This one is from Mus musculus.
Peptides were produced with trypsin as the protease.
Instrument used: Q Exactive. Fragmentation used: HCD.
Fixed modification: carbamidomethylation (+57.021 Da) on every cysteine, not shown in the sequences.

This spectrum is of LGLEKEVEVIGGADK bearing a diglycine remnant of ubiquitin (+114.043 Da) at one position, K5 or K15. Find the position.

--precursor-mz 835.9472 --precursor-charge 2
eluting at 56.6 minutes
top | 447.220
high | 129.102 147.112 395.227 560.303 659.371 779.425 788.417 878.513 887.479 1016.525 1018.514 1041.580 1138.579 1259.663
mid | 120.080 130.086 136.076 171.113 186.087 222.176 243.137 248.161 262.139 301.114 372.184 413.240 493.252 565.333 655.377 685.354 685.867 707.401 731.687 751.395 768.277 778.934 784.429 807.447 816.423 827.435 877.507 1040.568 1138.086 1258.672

The peptide is LGLEK(+114.04)EVEVIGGADK; the site is K5. Compatible with y6 at 560.303, y8 at 788.417 and y10 at 1016.525: K5. Not compatible: K15.

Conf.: fairly confident, 90%
What each peak is: 447.220 [y5], 788.417 [y8], 1016.525 [y10], 560.303 [y6], 129.102 [y1-H2O], 147.112 [y1], 887.479 [y9], 395.227 [b4-H2O], 659.371 [y7], 1258.672 [y11], 171.113 [b2], 655.377 [b5], 262.139 [y2], 685.354 [y12-H2O 2+], 827.435 [p-NH3 2+], 372.184 [y4-H2O], 130.086 [y1-NH3], 413.240 [b4], 301.114 [internal-GGAD], 186.087 [internal-GGA]